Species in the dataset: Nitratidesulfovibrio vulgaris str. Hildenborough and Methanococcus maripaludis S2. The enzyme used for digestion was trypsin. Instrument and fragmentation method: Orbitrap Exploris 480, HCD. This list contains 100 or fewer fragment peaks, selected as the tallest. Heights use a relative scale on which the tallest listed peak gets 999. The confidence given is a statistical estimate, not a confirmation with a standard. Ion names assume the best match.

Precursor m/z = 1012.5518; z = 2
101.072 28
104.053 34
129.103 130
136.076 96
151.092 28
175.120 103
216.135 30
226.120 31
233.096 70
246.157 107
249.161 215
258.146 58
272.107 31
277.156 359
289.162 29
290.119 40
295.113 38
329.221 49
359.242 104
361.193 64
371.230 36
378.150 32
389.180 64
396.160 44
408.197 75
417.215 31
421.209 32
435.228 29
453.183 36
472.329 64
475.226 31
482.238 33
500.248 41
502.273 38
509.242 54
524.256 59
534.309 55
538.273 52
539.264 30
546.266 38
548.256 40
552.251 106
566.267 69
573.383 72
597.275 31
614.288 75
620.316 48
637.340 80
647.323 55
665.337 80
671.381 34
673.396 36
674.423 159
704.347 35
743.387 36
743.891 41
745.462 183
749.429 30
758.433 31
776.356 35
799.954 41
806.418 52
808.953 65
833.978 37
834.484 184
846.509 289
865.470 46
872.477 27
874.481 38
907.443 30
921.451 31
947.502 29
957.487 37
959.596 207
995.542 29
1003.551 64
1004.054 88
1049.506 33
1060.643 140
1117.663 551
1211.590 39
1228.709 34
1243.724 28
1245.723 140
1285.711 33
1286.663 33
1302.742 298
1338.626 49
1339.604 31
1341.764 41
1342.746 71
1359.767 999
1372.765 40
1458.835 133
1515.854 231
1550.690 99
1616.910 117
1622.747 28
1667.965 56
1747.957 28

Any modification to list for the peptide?
Nope.

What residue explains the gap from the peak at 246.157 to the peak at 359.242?
A residue mass of 113.084, that of leucine or isoleucine (L/I), matches the observed gap of 113.085.

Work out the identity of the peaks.
| m/z | ion |
|---|---|
| 175.120 | y1 +R |
| 246.157 | y2 +A |
| 359.242 | y3 +L |
| 472.329 | y4 +L |
| 674.423 | y6 +TT |
| 745.462 | y7 +A |
| 846.509 | y8 +T |
| 959.596 | y9 +L |
| 1060.643 | y10 +T |
| 1117.663 | y11 +G |
| 1245.723 | y12 +Q |
| 1302.742 | y13 +G |
| 1359.767 | y14 +G |
| 1458.835 | y15 +V |
| 1515.854 | y16 +G |
| 758.433 | y16^2+ |
| 1616.910 | y17 +T |
| 808.953 | y17^2+ |
| 1747.957 | y18 +M |
| 874.481 | y18^2+ |
| 277.156 | b2 +IY |
| 408.197 | b3 +M |
| 509.242 | b4 +T |
| 566.267 | b5 +G |
| 665.337 | b6 +V |
| 907.443 | b9 +GGQ |
| 1285.711 | y13-NH3 |
| 1341.764 | y14-H2O |
| 1342.746 | y14-NH3 |
| 671.381 | y14-H2O^2+ |
| 749.429 | y16-H2O^2+ |
| 799.954 | y17-H2O^2+ |
| 865.470 | y18-H2O^2+ |
| 947.502 | y19-NH3^2+ |
| 548.256 | b5-H2O |
| 647.323 | b6-H2O |
| 704.347 | b7-H2O |
| 249.161 | a2 |
| 538.273 | a5 |
| 637.340 | a6 |
| 1003.551 | precursor-H2O^2+ |
| 233.096 | internal MT |
| 258.146 | internal TGV |
| 272.107 | internal MTG-H2O |
| 290.119 | internal MTG |
| 295.113 | internal YM |
| 378.150 | internal YMT-H2O |
| 396.160 | internal YMT |
| 453.183 | internal YMTG |
| 101.072 | imm Q |
| 104.053 | imm M |
| 136.076 | imm Y |
| 1004.054 | precursor-H2O^2+ isotope |

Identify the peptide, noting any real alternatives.
IYMTGVGGQGTLTATTLLAR (very strong, 99%)

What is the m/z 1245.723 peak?
The annotation at m/z 1245.723 is y12, which stands for the last 12 residues (QGTLTATTLLAR), charge 1+.

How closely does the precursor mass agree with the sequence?
theoretical_mz=1012.5459; error=+5.8 ppm.